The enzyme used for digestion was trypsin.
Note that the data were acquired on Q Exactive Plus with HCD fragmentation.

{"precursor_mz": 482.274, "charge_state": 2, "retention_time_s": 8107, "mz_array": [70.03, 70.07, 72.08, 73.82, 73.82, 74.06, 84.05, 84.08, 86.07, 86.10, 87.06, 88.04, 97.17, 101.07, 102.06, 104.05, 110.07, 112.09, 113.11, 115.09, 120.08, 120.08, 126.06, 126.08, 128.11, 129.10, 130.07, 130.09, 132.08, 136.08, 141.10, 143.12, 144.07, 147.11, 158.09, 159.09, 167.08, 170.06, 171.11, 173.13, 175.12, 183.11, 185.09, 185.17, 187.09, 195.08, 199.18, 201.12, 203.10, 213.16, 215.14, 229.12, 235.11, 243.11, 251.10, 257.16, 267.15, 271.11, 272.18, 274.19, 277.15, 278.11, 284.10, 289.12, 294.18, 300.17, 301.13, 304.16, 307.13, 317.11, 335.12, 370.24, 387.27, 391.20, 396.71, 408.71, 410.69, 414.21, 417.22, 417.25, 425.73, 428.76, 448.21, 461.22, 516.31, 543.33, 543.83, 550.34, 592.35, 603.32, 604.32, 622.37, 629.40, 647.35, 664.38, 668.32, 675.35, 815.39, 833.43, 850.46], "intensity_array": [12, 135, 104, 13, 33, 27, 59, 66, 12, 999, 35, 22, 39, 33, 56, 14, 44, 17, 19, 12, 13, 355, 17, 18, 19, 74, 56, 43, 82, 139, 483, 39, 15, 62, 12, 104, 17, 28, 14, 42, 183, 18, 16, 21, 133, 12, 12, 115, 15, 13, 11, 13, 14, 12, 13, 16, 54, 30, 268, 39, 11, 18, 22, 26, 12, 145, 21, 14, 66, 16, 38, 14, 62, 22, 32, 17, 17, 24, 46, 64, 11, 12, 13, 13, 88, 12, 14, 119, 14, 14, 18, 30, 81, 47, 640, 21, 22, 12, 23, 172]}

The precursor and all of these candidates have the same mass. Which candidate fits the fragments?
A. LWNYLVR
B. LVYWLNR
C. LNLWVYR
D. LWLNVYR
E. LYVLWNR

A fits best. b and y ions matched: 9 for A, 4 for B, 3 for C, 5 for D and 4 for E.

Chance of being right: 99%
What each peak is:
72.08  Imm-V
86.10  Imm-L/I
87.06  Imm-N
112.09  Imm-R-17
136.08  Imm-Y
158.09  y1-17
159.09  Imm-W
175.12  y1
185.17  int(LV-28)
213.16  int(LV)
257.16  y2-17
272.18  a2
274.19  y2
277.15  int(YL)
278.11  int(NY)
300.17  b2
301.13  int(WN)
370.24  y3-17
387.27  y3
391.20  int(NYL)
414.21  b3
417.22  y6-17^2
425.73  y6^2
550.34  y4
647.35  y5-17
664.38  y5
833.43  y6-17
850.46  y6